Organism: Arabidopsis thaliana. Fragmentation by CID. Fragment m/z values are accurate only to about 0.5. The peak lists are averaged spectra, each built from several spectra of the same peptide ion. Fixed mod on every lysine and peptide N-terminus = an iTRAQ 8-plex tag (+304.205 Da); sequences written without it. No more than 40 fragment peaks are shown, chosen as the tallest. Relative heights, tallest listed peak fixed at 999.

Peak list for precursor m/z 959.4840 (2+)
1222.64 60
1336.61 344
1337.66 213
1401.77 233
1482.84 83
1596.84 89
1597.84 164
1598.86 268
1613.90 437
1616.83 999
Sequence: NYGGYSENIVVDQR
How sure: 0.60
Close rivals: none in contention
Assignments: y10 at 1222.64 | y12 at 1336.61 | b10 at 1401.77 | b12-H2O at 1597.84 | b12-NH3 at 1598.86 | b11-H2O or y13-NH3 at 1482.84 | y12 iso1 at 1337.66